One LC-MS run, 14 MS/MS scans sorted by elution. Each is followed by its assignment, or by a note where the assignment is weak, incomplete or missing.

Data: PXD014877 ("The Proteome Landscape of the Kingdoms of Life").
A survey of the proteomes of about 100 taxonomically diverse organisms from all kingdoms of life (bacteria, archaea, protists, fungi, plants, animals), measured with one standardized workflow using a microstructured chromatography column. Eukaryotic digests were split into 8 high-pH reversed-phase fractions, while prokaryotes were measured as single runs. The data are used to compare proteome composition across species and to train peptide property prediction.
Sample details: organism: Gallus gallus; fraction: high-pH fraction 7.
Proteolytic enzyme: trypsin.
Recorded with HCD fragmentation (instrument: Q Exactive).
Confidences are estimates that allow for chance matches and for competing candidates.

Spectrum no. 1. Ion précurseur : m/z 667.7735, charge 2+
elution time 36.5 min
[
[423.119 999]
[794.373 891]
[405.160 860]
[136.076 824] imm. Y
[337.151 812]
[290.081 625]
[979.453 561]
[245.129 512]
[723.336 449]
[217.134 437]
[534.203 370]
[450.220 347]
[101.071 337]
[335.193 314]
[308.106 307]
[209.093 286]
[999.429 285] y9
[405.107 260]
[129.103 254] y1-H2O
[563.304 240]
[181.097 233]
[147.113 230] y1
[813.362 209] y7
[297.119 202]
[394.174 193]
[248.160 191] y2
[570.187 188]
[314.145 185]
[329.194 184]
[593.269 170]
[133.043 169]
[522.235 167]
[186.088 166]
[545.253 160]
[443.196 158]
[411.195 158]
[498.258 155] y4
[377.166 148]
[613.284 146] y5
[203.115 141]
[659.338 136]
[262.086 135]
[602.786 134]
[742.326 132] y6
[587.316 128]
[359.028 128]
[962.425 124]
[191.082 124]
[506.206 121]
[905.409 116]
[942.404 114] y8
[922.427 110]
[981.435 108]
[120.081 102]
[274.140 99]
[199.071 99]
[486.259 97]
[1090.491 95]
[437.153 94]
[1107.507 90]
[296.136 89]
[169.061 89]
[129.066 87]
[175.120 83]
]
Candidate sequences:
* GDYGEAEDSYTK	fairly confident, 90%
Calculated mass: 1333.5310 Da
Error: +1.1 ppm
Matched intensity: 16%
Protein match: Tetratricopeptide repeat protein 1 (TTC1, A0A8V0Y9P6)
Protein positions: 191-202
Neutral mass: 1333.532 Da

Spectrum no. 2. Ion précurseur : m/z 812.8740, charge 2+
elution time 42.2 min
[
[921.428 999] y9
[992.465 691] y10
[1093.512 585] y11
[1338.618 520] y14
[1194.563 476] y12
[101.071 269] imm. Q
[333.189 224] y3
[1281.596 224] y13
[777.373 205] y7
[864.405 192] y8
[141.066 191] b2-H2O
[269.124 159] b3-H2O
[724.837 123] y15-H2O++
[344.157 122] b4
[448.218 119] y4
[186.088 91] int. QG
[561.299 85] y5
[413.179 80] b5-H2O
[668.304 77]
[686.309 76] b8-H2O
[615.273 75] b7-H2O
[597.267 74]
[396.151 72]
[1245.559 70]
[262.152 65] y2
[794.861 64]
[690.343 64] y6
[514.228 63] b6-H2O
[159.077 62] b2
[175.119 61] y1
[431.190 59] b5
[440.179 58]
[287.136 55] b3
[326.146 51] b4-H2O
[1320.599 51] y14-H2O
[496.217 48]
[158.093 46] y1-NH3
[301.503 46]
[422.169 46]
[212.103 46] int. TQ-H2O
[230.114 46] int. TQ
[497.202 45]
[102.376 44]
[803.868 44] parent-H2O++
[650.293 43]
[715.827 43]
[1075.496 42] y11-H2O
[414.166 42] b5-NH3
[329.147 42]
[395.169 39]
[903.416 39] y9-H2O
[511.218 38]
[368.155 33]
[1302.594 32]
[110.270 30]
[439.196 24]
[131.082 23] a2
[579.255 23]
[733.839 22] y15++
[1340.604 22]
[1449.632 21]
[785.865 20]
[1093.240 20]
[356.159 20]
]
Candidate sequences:
* GTQGSTTAGSSELDASR	confident, 99%
Calculated mass: 1623.7336 Da
Error: -0.1 ppm
Matched intensity: 85%
Neutral mass: 1623.733 Da

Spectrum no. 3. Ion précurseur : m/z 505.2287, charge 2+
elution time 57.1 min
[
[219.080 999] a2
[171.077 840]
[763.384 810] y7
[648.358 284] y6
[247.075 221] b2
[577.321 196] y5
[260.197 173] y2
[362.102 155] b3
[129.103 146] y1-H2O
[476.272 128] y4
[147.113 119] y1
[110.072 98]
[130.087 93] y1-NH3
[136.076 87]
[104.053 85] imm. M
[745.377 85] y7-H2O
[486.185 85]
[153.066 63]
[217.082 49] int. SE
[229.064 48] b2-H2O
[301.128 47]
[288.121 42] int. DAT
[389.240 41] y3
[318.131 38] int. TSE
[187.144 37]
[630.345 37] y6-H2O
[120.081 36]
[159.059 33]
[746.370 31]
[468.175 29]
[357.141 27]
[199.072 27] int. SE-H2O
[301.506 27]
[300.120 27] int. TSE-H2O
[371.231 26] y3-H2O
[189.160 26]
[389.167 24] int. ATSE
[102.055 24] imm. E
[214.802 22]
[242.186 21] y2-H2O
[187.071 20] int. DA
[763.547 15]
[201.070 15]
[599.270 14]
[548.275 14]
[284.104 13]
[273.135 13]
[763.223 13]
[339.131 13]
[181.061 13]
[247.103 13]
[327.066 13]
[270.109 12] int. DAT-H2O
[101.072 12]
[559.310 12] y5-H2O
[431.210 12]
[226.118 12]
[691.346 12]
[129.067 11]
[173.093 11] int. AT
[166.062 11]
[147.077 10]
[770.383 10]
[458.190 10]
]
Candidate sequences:
* DMDATSELK	confident, 99%
Calculated mass: 1008.4434 Da
Error: -0.5 ppm
Matched intensity: 69%
Neutral mass: 1008.443 Da

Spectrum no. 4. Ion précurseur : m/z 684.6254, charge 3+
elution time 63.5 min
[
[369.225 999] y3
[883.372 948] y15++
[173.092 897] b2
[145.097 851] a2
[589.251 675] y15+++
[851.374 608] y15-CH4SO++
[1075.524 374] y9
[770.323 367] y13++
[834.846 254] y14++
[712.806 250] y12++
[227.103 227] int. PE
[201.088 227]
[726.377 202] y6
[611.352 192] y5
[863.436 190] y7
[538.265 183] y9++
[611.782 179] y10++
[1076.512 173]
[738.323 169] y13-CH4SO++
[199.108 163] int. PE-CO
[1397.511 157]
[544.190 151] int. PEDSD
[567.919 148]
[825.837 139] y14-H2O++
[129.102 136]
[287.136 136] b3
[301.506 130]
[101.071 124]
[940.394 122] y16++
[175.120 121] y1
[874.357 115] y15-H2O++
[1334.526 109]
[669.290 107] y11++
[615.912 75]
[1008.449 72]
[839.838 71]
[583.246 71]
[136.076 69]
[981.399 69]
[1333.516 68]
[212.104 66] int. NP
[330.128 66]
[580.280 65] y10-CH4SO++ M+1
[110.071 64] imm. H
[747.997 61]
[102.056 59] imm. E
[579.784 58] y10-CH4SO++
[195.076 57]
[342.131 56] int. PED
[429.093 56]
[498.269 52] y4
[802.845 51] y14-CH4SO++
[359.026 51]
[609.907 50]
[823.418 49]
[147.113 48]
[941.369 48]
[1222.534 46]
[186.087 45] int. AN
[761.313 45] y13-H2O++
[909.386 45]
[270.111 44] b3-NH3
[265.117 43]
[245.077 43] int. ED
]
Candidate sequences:
* TANPEDSDM(+15.99)PDHDLEPPR	confident, 99%
Calculated mass: 2050.8538 Da
Error: +0.3 ppm
Matched intensity: 80%
Neutral mass: 2050.854 Da

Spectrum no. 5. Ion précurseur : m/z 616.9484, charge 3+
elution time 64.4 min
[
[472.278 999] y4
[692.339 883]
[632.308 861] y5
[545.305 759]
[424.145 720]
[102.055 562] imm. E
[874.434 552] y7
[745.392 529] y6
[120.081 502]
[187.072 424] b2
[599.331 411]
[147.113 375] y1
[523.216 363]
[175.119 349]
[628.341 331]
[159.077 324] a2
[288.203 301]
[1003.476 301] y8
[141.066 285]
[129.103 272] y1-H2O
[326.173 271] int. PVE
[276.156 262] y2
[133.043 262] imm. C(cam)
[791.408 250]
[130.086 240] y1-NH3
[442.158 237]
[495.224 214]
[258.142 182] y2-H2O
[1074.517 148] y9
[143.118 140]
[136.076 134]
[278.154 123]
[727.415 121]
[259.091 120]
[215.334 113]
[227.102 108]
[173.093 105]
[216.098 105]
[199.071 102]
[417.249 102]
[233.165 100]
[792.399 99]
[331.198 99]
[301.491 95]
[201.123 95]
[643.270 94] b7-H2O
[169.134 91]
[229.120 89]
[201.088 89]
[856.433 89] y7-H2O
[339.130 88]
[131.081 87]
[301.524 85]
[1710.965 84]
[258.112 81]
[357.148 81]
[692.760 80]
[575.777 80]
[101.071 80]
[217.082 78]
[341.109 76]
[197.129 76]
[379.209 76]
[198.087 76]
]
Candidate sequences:
* ADTSANTNAEEIC(+57.02)PVEK	confident, 99%
Calculated mass: 1847.8207 Da
Error: +1.4 ppm
Matched intensity: 43%
Protein match: Lysine-specific demethylase PHF2 (PHF2, A0A8V1AHB5)
Protein positions: 486-502
Neutral mass: 1847.823 Da

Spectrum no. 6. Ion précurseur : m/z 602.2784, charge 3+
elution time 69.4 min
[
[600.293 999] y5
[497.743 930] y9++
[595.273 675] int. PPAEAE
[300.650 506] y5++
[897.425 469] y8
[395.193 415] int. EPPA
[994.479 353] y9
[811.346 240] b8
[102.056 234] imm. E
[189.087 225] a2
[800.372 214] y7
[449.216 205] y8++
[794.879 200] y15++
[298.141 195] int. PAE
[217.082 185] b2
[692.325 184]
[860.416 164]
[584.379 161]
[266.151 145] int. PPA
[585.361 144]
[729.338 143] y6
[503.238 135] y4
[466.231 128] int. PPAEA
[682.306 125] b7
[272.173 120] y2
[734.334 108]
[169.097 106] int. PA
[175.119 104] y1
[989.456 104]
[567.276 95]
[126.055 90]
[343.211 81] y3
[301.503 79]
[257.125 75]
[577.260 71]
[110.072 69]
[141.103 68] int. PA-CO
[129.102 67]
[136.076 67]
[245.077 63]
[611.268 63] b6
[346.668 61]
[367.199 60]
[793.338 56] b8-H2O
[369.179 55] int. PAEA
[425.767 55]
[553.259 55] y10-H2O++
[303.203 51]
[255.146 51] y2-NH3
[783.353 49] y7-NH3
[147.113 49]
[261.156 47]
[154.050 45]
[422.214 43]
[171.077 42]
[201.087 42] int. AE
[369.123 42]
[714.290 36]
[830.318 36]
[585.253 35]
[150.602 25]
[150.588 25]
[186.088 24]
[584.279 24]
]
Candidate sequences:
* SEPPAEAEPPAEPC(+57.02)APR	confident, 99%
Calculated mass: 1803.8098 Da
Error: +2.0 ppm
Matched intensity: 77%
Protein match: Eukaryotic translation initiation factor 3 subunit B (EIF3B, A0A8V0ZC55)
Protein positions: 105-121
Neutral mass: 1803.813 Da

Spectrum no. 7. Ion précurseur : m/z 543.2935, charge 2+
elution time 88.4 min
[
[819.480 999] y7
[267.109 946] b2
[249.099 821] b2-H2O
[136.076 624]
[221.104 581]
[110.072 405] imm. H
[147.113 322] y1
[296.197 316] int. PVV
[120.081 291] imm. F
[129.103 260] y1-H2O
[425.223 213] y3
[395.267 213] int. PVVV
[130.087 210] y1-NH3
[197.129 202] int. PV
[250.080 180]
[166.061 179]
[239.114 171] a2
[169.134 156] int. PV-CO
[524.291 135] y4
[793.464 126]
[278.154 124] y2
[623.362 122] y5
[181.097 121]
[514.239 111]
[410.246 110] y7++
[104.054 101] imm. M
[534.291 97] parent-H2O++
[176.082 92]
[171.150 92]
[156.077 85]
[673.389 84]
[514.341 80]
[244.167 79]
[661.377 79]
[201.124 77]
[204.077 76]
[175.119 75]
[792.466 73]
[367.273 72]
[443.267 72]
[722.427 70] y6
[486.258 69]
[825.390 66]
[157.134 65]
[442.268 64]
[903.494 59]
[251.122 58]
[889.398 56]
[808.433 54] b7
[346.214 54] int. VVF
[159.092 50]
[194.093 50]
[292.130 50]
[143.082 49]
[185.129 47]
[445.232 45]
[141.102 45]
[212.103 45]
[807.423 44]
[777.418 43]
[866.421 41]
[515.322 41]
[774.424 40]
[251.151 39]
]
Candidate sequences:
* EHPVVVFMK	confident, 99%
Calculated mass: 1084.5739 Da
Error: -1.4 ppm
Matched intensity: 61%
Protein match: Glutaredoxin-related protein 5, mitochondrial (GLRX5, Q5ZK23)
Protein positions: 56-64
Neutral mass: 1084.572 Da

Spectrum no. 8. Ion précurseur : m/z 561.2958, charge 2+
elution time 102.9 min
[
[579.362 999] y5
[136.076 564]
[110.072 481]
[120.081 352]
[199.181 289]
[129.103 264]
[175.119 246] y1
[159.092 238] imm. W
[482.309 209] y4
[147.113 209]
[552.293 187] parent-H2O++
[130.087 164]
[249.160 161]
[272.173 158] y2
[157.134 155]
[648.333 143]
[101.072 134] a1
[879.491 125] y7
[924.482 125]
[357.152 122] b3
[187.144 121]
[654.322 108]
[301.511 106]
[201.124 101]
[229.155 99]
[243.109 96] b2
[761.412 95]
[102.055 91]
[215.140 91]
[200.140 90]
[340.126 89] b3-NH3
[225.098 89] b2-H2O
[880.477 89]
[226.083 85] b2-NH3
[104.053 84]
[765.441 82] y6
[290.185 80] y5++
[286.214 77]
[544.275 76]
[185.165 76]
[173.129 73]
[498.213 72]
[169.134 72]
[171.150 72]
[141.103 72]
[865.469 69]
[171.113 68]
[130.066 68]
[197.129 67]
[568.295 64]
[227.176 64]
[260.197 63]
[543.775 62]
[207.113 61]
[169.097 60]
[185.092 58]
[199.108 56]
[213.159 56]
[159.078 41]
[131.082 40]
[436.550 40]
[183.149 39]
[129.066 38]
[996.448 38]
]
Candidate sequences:
* QNNWPPLPR	confident, 99%
Calculated mass: 1120.5778 Da
Error: -0.6 ppm
Matched intensity: 34%
Protein match: Secretory carrier-associated membrane protein (SCAMP2, A0A8V0ZV95)
Protein positions: 118-126
Neutral mass: 1120.577 Da

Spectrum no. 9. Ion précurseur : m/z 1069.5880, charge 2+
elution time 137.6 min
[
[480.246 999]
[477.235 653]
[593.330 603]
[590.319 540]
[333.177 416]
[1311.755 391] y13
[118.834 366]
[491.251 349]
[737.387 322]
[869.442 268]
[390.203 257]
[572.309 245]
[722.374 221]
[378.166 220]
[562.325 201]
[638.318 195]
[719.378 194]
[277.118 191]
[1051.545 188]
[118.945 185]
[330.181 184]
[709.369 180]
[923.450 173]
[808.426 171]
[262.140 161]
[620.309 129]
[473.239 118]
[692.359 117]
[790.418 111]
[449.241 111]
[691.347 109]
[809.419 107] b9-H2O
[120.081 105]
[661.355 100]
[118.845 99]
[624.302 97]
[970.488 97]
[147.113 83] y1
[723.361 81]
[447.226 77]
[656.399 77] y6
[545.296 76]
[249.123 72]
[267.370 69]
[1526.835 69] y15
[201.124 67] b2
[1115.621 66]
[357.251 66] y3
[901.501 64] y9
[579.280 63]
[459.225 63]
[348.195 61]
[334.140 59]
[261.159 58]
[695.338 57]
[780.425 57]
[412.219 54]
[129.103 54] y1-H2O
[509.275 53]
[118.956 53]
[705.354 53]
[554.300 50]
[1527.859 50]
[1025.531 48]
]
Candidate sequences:
* TVSGGPLSQPVTLSASPTTPLK	fairly confident, 90%
Calculated mass: 2137.1630 Da
Error: -0.7 ppm
Matched intensity: 9%
Protein match: Nuclear pore complex protein Nup214 (NUP214, A0A8V1AHN3)
Protein positions: 610-631
Neutral mass: 2137.161 Da

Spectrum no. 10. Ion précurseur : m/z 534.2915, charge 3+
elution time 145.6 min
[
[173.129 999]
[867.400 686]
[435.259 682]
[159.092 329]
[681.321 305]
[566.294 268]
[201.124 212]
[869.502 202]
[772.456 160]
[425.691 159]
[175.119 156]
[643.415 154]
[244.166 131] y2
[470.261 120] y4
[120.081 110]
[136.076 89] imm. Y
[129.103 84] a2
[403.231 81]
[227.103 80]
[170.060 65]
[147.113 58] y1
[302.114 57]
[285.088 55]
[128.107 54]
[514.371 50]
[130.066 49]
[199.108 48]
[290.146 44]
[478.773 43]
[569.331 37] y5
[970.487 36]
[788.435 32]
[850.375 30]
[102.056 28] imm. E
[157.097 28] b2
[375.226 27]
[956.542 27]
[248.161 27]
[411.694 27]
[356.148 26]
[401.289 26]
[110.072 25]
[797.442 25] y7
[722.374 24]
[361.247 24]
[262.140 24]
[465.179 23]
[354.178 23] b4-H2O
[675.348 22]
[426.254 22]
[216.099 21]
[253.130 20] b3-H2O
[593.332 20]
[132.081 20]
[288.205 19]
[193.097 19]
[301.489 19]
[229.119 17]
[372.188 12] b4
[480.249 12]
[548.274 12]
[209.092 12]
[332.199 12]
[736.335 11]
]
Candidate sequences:
* GVNTLVGYDLVPEPK	fairly confident, 90%
Calculated mass: 1599.8508 Da
Error: +1.2 ppm
Matched intensity: 10%
Protein match: Cytochrome c oxidase subunit 5A, mitochondrial (COX5A, A0A8V0ZU95)
Protein positions: 58-72
Neutral mass: 1599.853 Da

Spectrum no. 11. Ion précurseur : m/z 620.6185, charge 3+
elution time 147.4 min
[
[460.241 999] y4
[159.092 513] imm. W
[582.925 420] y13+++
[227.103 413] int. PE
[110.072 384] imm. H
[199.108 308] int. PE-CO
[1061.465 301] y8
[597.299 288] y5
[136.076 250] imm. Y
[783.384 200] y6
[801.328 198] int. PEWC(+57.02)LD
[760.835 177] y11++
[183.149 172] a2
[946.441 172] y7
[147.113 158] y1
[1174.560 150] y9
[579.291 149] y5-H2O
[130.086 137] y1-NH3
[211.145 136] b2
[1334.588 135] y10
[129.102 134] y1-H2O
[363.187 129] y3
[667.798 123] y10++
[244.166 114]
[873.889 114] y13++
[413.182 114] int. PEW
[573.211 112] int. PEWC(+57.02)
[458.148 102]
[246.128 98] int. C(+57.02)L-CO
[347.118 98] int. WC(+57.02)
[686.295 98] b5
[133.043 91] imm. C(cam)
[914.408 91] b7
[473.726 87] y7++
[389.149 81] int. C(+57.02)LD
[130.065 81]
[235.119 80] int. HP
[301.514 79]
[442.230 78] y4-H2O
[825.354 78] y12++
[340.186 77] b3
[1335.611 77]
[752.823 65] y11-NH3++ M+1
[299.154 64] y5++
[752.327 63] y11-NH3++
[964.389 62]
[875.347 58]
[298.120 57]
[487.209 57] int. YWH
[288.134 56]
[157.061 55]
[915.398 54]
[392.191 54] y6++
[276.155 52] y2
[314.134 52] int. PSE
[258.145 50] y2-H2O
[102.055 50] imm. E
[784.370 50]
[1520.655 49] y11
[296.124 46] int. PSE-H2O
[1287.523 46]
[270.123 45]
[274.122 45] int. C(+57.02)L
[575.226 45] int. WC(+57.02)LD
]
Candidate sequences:
* LPEWC(+57.02)LDYWHPSEK	confident, 99%
Calculated mass: 1858.8349 Da
Error: -0.6 ppm
Matched intensity: 90%
Protein match: NADH dehydrogenase [ubiquinone] 1 beta subcomplex subunit 9 (NDUFB9, A0A1D5PNM0)
Protein positions: 94-107
Neutral mass: 1858.834 Da

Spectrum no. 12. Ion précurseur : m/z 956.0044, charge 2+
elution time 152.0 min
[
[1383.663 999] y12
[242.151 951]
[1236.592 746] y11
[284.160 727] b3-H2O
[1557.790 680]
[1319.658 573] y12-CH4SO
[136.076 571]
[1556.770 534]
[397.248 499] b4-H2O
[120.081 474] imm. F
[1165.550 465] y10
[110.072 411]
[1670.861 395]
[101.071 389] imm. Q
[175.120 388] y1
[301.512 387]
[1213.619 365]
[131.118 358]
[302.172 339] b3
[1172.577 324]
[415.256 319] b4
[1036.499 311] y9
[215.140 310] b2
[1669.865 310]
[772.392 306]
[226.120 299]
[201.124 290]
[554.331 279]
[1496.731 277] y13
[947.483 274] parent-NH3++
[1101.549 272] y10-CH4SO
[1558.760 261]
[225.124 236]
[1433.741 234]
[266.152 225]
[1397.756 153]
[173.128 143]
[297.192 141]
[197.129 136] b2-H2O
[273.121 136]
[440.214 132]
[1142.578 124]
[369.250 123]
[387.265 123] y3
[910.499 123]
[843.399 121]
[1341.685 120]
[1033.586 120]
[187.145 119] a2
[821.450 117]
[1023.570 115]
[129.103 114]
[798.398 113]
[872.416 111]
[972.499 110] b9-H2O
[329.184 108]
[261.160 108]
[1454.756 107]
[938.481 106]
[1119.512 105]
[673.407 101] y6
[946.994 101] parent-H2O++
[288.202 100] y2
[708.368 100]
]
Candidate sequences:
* LTSIIFAEDTM(+15.99)TGQVLR	fairly confident, 90%
Calculated mass: 1909.9819 Da
Error: +6.5 ppm
Matched intensity: 45%
Protein match: Nucleoporin 210 (NUP210, A0A8V1A6M1)
Protein positions: 88-104
Neutral mass: 1909.994 Da

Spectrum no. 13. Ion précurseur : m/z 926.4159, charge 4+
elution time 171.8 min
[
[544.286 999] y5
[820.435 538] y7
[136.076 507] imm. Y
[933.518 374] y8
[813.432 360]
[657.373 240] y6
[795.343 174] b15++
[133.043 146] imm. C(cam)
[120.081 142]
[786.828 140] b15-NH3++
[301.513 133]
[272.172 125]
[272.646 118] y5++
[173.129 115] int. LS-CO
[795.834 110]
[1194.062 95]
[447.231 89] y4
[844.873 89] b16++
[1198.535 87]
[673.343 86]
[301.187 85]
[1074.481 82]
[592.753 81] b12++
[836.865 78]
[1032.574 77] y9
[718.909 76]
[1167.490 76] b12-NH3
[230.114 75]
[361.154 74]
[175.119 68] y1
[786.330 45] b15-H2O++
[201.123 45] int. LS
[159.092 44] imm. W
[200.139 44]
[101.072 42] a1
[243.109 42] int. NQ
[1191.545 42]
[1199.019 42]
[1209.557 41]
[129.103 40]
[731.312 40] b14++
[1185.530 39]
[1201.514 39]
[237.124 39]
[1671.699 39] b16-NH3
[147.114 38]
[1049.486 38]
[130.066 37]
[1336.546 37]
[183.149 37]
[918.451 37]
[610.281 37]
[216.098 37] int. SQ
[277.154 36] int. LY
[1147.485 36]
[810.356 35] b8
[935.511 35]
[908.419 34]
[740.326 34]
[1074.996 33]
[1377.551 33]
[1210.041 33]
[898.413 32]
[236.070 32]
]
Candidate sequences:
* QGMGHGELSSEAYNQVWEEC(+57.02)YSQVLYLPGQSR	fairly confident, 90%
Calculated mass: 3701.6515 Da
Error: -4.6 ppm
Matched intensity: 63%
Protein match: Cell division cycle 5 like (CDC5L, A0A8V0XY25)
Protein positions: 1253-1284
Neutral mass: 3701.634 Da

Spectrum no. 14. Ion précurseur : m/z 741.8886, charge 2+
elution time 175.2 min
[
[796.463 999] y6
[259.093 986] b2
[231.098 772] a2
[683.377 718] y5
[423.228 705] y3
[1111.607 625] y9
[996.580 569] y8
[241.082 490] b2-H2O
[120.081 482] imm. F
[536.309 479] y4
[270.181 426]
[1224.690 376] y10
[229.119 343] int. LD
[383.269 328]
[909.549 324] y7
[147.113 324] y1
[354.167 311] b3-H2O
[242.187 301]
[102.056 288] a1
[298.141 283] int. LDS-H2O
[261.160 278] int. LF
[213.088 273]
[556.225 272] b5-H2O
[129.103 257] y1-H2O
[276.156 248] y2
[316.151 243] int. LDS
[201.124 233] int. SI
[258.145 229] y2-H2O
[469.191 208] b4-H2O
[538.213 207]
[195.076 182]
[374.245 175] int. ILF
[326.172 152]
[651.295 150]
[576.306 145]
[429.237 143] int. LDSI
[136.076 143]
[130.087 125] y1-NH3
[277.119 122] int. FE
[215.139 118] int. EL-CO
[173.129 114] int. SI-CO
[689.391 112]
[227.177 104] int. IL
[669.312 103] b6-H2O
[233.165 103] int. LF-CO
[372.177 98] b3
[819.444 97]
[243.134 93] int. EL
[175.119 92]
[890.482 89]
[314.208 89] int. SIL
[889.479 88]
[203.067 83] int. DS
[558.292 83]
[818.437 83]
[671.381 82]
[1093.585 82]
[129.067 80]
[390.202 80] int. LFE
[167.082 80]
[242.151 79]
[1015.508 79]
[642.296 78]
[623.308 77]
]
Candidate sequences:
* EELDSILFLFEK	tentative, 50%
* EELDSILFIFEK	tentative, 50%
Neutral mass: 1481.763 Da